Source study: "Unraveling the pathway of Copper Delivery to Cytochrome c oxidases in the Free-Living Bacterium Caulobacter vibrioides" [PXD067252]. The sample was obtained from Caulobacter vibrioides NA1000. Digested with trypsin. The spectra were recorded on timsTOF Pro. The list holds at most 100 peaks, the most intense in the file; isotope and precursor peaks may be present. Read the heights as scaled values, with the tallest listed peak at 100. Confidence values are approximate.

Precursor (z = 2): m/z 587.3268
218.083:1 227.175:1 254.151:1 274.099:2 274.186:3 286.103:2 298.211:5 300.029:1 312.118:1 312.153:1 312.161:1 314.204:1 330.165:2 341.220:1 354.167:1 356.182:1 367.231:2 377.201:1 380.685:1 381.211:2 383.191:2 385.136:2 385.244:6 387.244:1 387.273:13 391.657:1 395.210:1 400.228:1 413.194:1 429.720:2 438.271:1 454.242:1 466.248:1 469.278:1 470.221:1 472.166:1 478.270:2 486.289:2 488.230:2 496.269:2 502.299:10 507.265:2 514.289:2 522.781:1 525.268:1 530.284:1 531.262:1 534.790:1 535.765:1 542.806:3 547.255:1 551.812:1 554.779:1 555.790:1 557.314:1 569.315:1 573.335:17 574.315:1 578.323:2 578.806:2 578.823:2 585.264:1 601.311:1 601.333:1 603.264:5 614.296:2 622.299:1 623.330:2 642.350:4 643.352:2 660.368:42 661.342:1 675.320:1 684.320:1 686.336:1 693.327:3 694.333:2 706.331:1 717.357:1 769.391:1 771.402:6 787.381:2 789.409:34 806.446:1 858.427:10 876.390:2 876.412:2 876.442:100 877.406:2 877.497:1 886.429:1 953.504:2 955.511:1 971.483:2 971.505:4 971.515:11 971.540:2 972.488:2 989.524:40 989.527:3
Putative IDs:
- ALLSESADLVR (99%)
Modifications: none | Molecular formula: C50H88N14O18 | Calculated mass: 1172.6401 Da | Error: -0.9 ppm | Intensity explained: 67% | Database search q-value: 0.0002 | Organism: Caulobacter vibrioides | Precursor neutral mass: 1172.639 Da | Cleavage: one end was not made by the enzyme | Residues the ladder does not order: V10-R11
Assignments: 876.442 is y8; 660.368 is y6; 789.409 is y7; 573.335 is y5; 387.273 is y3; 971.515 is y9-H2O; 502.299 is y4; 858.427 is y8-H2O; 771.402 is y7-H2O; 385.244 is b4; 298.211 is b3; 642.350 is y6-H2O; 542.806 is y10-H2O++; 274.186 is y2; 989.527 is y9; 514.289 is b5; 367.231 is b4-H2O; 578.323 is prec-H2O++; 643.352 is y6-H2O iso1; 330.165 is internal LSE; 486.289 is a5; 429.720 is y8-H2O++; 972.488 is y9-NH3; 787.381 is b8; 578.823 is prec-H2O++ iso1; 551.812 is y10++; 312.153 is internal LSE-H2O; 395.210 is y7++; 227.175 is internal LL